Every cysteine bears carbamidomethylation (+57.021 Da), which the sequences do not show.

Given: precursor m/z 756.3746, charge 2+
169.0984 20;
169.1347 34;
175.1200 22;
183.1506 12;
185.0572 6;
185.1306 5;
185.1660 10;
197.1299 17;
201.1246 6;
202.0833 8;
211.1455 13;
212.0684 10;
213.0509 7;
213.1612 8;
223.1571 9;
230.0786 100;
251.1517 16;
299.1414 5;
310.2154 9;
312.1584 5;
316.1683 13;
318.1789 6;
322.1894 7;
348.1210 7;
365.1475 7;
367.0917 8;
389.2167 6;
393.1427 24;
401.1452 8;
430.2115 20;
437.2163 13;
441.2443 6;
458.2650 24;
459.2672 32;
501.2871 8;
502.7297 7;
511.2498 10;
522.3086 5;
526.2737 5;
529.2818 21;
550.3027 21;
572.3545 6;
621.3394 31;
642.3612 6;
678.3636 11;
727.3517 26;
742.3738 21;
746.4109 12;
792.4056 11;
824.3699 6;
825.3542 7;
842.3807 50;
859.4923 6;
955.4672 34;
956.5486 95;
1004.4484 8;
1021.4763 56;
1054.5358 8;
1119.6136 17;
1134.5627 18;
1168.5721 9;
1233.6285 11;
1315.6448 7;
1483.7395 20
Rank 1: DNYYPITEILDR
Conf.: firm, 99%
Lower-ranked matches: none
Modifications: none; Explained intensity: 29%; Bond coverage: 6 of 11; Protein's organism: Bombyx mori; Observed mass: 1510.735 Da; Order not fixed by the main ion series: D1-N2, T7-D11
Interpreted peaks:
169.0984 20 "unknown";
169.1347 34 "unknown";
175.1200 22 "y1";
183.1506 12 "unknown";
185.0572 6 "unknown";
185.1306 5 "unknown";
185.1660 10 "unknown";
197.1299 17 "unknown";
201.1246 6 "unknown";
202.0833 8 "a2";
211.1455 13 "unknown";
212.0684 10 "b2-H2O";
213.0509 7 "b2-NH3";
213.1612 8 "unknown";
223.1571 9 "unknown";
230.0786 100 "b2";
251.1517 16 "unknown";
299.1414 5 "unknown";
310.2154 9 "unknown";
312.1584 5 "unknown";
316.1683 13 "unknown";
318.1789 6 "unknown";
322.1894 7 "unknown";
348.1210 7 "unknown";
365.1475 7 "a3";
367.0917 8 "unknown";
389.2167 6 "unknown";
393.1427 24 "b3";
401.1452 8 "unknown";
430.2115 20 "unknown";
437.2163 13 "unknown";
441.2443 6 "unknown";
458.2650 24 "unknown";
459.2672 32 "unknown";
501.2871 8 "unknown";
502.7297 7 "unknown";
511.2498 10 "unknown";
522.3086 5 "unknown";
526.2737 5 "unknown";
529.2818 21 "unknown";
550.3027 21 "unknown";
572.3545 6 "unknown";
621.3394 31 "unknown";
642.3612 6 "unknown";
678.3636 11 "unknown";
727.3517 26 "unknown";
742.3738 21 "unknown";
746.4109 12 "y6";
792.4056 11 "unknown";
824.3699 6 "unknown";
825.3542 7 "unknown";
842.3807 50 "unknown";
859.4923 6 "y7";
955.4672 34 "unknown";
956.5486 95 "y8";
1004.4484 8 "unknown";
1021.4763 56 "unknown";
1054.5358 8 "unknown";
1119.6136 17 "y9";
1134.5627 18 "unknown";
1168.5721 9 "unknown";
1233.6285 11 "unknown";
1315.6448 7 "unknown";
1483.7395 20 "unknown"
Probable second peptide in the scan: HLADLAGNNDIVLPVPAFNVINGGSHAGNK (4+), giving b2 at 251.1517; y3 at 318.1789; b3 at 322.1894; y4 at 389.2167; b4 at 437.2163; y5 at 526.2737; b5 at 550.3027; b6 at 621.3394; b7 at 678.3636; y8 at 727.3517; b8 at 792.4056; b10 at 1021.4763; b11 at 1134.5627; b12 at 1233.6285

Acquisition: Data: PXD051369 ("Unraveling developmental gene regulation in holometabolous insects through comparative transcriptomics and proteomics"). The sample analysed here came from Bombyx mori. Proteins were cut into peptides with trypsin. The fragmentation method was HCD, and the measurements were made on Orbitrap Exploris 480.